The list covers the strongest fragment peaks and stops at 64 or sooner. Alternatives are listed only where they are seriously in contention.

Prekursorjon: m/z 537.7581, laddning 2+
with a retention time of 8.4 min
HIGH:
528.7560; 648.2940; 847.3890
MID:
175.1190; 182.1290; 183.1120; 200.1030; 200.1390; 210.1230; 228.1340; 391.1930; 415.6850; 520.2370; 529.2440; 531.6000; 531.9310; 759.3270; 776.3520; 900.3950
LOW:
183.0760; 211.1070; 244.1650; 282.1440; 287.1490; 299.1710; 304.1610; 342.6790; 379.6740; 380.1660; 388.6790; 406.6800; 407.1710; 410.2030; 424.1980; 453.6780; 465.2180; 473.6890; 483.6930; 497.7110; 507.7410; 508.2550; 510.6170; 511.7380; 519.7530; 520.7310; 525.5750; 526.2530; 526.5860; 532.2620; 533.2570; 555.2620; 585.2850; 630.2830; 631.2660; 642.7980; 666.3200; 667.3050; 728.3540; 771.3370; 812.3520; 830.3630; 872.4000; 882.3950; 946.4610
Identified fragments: 175.12 -> y1, 304.16 -> y2, 391.19 -> y3, 520.24 -> y4, 648.29 -> y5, 776.35 -> y6, 388.68 -> y6(2+), 847.39 -> y7, 424.20 -> y7(2+), 946.46 -> y8, 228.13 -> b2, 299.17 -> b3, 630.28 -> y5-18, 631.27 -> y5-17, 759.33 -> y6-17, 379.67 -> y6-18(2+), 380.17 -> y6-17(2+), 830.36 -> y7-17, 415.69 -> y7-17(2+), 465.22 -> y8-17(2+), 210.12 -> b2-18, 211.11 -> b2-17, 282.14 -> b3-17, 410.20 -> b4-17, 666.32 -> b6-18, 667.31 -> b6-17, 882.40 -> b8-18, 200.14 -> a2, 528.76 -> parent-18(2+), 529.24 -> parent-17(2+), 200.10 -> int(AQ)
Possible sequences:
#1 QVAQQESER (confidence 90%)
#2 FRSEHNER (confidence 5%)
The fragments do not clearly separate these candidates.
Chemical formula: C42H71N15O18 | Calculated monoisotopic mass: 1073.5102 Da | Precursor error: -7.9 ppm | Intensity explained: 73% | Neutral mass: 1073.502 Da | Stretches of unproven order: none

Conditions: The sample under study is from Toxoplasma gondii ME49. Sample conditions: extract: streptavidin enrichment of biotinylated proteins, in-gel tryptic digest. Protease: trypsin.